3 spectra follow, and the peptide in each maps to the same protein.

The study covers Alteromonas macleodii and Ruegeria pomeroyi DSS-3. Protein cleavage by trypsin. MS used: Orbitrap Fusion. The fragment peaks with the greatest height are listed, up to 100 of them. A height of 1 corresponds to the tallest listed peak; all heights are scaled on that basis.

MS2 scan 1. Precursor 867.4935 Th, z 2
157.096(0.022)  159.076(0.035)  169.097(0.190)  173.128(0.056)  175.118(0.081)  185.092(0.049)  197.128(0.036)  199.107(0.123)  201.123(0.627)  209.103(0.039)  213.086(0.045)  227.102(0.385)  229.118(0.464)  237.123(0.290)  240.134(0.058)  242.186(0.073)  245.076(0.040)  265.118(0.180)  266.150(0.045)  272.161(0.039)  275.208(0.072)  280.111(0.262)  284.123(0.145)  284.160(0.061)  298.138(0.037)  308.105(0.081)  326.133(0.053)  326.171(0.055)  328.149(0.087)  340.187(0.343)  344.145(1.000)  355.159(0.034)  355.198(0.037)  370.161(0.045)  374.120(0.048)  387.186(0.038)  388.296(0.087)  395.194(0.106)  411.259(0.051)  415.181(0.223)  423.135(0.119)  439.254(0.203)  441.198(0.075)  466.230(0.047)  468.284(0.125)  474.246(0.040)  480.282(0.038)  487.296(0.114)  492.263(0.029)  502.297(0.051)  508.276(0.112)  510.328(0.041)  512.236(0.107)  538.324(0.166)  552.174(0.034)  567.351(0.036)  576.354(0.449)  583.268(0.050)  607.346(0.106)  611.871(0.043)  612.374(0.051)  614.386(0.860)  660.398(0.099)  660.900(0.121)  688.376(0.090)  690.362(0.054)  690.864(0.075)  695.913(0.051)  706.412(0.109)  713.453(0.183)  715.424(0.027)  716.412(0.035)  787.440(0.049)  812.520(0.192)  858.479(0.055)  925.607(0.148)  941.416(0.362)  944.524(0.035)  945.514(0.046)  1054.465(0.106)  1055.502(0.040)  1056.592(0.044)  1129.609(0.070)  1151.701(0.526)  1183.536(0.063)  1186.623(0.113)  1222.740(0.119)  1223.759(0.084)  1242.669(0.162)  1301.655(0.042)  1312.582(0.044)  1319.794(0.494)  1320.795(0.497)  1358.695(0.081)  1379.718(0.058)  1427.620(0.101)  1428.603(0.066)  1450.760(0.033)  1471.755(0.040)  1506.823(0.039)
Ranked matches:
1. DLDAPAPEIVVPELKK (strong, 90%)
Peak labels: 275.208 (y2) | 388.296 (y3) | 614.386 (y5) | 713.453 (y6) | 812.520 (y7) | 925.607 (y8) | 1151.701 (y10) | 576.354 (y10++) | 1222.740 (y11) | 611.871 (y11++) | 1319.794 (y12) | 660.398 (y12++) | 695.913 (y13++) | 229.118 (b2) | 344.145 (b3) | 415.181 (b4) | 512.236 (b5) | 583.268 (b6) | 567.351 (y10-H2O++) | 326.133 (b3-H2O) | 201.123 (a2) | 387.186 (a4) | 858.479 (precursor-H2O++) | 169.097 (AP internal) | 197.128 (VP internal) | 199.107 (PE-CO internal) | 227.102 (PE internal) | 240.134 (APA internal) | 242.186 (LK internal) | 266.150 (PAP internal) | 284.123 (DAP internal) | 298.138 (APE internal) | 326.171 (VPE internal) | 340.187 (PEI internal) | 355.159 (DAPA internal) | 395.194 (PAPE internal) | 439.254 (PEIV internal) | 468.284 (PELK internal) | 508.276 (PAPEI internal) | 538.324 (PEIVV internal) | 607.346 (PAPEIV internal) | 612.374 (y11++ isotope) | 660.900 (y12++ isotope) | 1320.795 (y12 isotope)

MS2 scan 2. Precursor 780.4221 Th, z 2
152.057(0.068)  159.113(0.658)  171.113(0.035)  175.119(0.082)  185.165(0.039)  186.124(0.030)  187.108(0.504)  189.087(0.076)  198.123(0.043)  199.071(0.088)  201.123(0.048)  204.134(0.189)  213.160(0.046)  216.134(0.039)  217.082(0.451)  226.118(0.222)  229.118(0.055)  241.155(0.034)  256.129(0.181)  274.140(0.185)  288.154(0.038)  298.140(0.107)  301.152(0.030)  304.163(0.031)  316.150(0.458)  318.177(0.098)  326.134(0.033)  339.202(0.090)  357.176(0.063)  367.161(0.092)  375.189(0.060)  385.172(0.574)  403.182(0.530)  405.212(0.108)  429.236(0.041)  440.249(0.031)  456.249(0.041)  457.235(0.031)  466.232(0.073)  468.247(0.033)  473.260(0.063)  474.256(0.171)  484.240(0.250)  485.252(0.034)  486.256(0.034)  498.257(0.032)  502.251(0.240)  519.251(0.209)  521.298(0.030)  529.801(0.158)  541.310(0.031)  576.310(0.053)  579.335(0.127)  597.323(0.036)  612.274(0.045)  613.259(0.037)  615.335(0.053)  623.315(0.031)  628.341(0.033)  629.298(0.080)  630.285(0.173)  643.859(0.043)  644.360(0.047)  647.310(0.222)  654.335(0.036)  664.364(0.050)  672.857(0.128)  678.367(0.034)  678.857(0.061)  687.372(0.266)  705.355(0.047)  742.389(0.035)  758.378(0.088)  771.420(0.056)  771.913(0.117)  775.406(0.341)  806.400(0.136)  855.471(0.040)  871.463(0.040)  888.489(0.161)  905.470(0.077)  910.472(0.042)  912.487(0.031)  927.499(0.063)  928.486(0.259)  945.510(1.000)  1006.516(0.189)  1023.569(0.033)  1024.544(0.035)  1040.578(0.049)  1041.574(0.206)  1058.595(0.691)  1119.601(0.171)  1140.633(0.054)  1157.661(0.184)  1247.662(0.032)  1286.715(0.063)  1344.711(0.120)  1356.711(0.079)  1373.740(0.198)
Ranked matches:
1. SVSEVIGLKQNSNGK (very strong, 99%)
Peak labels: 204.134 (y2) | 318.177 (y3) | 405.212 (y4) | 519.251 (y5) | 647.310 (y6) | 775.406 (y7) | 888.489 (y8) | 945.510 (y9) | 473.260 (y9++) | 1058.595 (y10) | 529.801 (y10++) | 1157.661 (y11) | 579.335 (y11++) | 1286.715 (y12) | 643.859 (y12++) | 1373.740 (y13) | 687.372 (y13++) | 187.108 (b2) | 274.140 (b3) | 403.182 (b4) | 502.251 (b5) | 615.335 (b6) | 521.298 (b10++) | 1356.711 (b13) | 678.857 (b13++) | 186.124 (y2-H2O) | 301.152 (y3-NH3) | 629.298 (y6-H2O) | 630.285 (y6-NH3) | 758.378 (y7-NH3) | 871.463 (y8-NH3) | 927.499 (y9-H2O) | 928.486 (y9-NH3) | 1040.578 (y10-H2O) | 1140.633 (y11-NH3) | 678.367 (y13-H2O++) | 256.129 (b3-H2O) | 385.172 (b4-H2O) | 484.240 (b5-H2O) | 597.323 (b6-H2O) | 159.113 (a2) | 375.189 (a4) | 474.256 (a5) | 771.420 (precursor-H2O++) | 771.913 (precursor-NH3++) | 171.113 (IG internal) | 185.165 (VI-CO internal) | 189.087 (SE-CO internal) | 199.071 (SE-H2O internal) | 201.123 (EV-CO internal) | 213.160 (VI internal) | 217.082 (SE internal) | 229.118 (EV internal) | 298.140 (VSE-H2O internal) | 316.150 (VSE internal) | 429.236 (SEVI internal) | 644.360 (y12++ isotope)

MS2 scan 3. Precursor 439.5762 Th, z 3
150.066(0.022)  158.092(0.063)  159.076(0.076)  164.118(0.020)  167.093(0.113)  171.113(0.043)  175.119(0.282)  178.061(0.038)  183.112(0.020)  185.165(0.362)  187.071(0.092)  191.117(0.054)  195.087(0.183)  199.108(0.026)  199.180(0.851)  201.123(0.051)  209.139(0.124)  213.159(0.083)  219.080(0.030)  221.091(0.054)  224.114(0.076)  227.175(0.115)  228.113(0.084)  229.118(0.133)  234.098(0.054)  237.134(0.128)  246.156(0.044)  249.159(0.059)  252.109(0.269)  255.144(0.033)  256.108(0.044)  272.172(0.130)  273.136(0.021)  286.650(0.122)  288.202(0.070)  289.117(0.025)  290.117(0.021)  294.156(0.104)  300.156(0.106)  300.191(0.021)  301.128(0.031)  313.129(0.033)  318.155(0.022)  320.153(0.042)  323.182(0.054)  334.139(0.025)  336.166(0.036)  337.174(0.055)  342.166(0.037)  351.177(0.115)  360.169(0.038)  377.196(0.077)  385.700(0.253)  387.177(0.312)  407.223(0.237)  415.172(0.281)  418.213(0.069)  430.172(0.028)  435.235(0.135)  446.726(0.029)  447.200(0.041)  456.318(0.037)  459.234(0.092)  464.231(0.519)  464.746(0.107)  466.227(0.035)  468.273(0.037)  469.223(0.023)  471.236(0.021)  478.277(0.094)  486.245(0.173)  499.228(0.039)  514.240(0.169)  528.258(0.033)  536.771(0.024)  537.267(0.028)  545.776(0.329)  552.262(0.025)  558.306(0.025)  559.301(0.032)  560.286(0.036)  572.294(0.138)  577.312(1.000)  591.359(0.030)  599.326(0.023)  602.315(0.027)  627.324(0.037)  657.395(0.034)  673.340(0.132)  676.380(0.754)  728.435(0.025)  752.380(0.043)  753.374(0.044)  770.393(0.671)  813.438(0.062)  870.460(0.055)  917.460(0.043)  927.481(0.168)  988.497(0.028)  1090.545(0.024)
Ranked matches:
1. LIYGGHVISMAR (very strong, 99%)
Peak labels: 175.119 (y1) | 246.156 (y2) | 377.196 (y3) | 464.231 (y4) | 577.312 (y5) | 676.380 (y6) | 813.438 (y7) | 407.223 (y7++) | 870.460 (y8) | 927.481 (y9) | 1090.545 (y10) | 545.776 (y10++) | 602.315 (y11++) | 227.175 (b2) | 158.092 (y1-NH3) | 360.169 (y3-NH3) | 447.200 (y4-NH3) | 559.301 (y5-H2O) | 560.286 (y5-NH3) | 536.771 (y10-H2O++) | 537.267 (y10-NH3++) | 199.180 (a2) | 167.093 (GH-CO internal) | 183.112 (IS-H2O internal) | 195.087 (GH internal) | 201.123 (IS internal) | 209.139 (HV-CO internal) | 219.080 (SM internal) | 221.091 (YG internal) | 237.134 (HV internal) | 252.109 (GGH internal) | 290.117 (SMA internal) | 294.156 (GHV internal) | 300.191 (VIS internal) | 351.177 (GGHV internal) | 415.172 (YGGH internal)
Probably mixed in: VLDAFPTHYPR [z=3] - 213.159 (b2) | 272.172 (y2) | 435.235 (y3) | 572.294 (y4) | 673.340 (y5) | 770.393 (y6) | 917.460 (y7) | 988.497 (y8)

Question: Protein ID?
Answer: Uncharacterized protein (SPO0355, Q5LXD5, Ruegeria pomeroyi).

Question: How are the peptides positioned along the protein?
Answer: SVSEVIGLKQNSNGK (106-120), DLDAPAPEIVVPELKK (151-166), LIYGGHVISMAR (242-253).

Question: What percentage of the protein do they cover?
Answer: That is 43 of 342 residues, so 13%.